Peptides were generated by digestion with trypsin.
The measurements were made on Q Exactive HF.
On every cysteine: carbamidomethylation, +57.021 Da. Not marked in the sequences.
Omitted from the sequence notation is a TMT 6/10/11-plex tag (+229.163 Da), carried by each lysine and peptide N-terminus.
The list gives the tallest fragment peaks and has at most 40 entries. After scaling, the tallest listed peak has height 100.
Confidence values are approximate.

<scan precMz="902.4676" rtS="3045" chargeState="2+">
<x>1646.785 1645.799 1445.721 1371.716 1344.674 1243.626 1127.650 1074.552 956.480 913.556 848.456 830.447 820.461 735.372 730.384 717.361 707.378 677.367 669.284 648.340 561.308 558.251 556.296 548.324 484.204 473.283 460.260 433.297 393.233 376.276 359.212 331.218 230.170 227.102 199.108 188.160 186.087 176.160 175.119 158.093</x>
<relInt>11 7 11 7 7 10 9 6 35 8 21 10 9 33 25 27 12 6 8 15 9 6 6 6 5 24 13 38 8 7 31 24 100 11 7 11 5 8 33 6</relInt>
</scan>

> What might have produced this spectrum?
ETTSSIPEAGEGQIR
Assignment confidence: 99%

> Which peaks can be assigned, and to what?
* 158.093 = y(1)-NH3
* 175.119 = y(1)
* 186.087 = internal GQ
* 199.108 = internal PE-CO
* 227.102 = internal PE
* 230.170 = intact tag
* 331.218 = a(1)
* 359.212 = b(1)
* 460.260 = b(2)
* 473.283 = y(4)
* 484.204 = internal PEAGE
* 561.308 = b(3)
* 648.340 = b(4)
* 707.378 = a(5)
* 717.361 = b(5)-H2O
* 730.384 = y(7)
* 735.372 = b(5)
* 820.461 = a(6)
* 830.447 = b(6)-H2O
* 848.456 = b(6)
* 956.480 = y(9)
* 1074.552 = b(8)
* 1243.626 = y(12)
* 1344.674 = y(13)
* 1445.721 = y(14)

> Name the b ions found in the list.
b1, b2, b3, b4, b5, b6 and b8.

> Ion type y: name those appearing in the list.
y1, y4, y7, y9, y12, y13 and y14.

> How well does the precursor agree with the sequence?
Referenced to the computed m/z of 902.4679, the error is -0.4 ppm.